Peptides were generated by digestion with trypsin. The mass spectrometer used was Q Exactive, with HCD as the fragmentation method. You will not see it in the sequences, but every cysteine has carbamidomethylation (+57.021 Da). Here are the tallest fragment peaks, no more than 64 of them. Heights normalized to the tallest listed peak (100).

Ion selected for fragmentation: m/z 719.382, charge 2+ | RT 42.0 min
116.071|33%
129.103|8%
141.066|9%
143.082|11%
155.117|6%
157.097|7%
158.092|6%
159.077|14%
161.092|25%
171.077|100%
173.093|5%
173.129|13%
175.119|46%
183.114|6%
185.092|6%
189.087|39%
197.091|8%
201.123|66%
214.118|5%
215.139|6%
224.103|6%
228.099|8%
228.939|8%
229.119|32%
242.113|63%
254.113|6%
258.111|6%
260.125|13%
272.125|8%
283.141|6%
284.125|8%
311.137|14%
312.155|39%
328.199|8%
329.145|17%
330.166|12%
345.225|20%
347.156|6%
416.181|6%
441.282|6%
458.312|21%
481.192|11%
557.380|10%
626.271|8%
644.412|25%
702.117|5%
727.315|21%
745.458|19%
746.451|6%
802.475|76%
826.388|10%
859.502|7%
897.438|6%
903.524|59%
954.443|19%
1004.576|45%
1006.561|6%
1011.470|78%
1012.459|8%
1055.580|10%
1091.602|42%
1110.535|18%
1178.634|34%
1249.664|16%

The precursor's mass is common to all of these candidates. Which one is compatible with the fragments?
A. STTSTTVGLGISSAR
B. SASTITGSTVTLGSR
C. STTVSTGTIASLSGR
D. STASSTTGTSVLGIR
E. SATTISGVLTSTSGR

STASSTTGTSVLGIR, listed as D. The counts of b and y ions that match are 4 for A, 4 for B, 3 for C, 15 for D and 4 for E.

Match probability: 0.99
Fragment matches: 175.119 y1; 345.225 y3; 458.312 y4; 557.380 y5; 644.412 y6; 745.458 y7; 802.475 y8; 903.524 y9; 1004.576 y10; 1091.602 y11; 1178.634 y12; 1249.664 y13; 189.087 b2; 260.125 b3; 347.156 b4; 158.092 y1-NH3; 328.199 y3-NH3; 441.282 y4-NH3; 171.077 b2-H2O; 242.113 b3-H2O; 329.145 b4-H2O; 416.181 b5-H2O; 161.092 a2; 141.066 internal-AS-H2O; 159.077 internal-AS; 173.093 internal-TA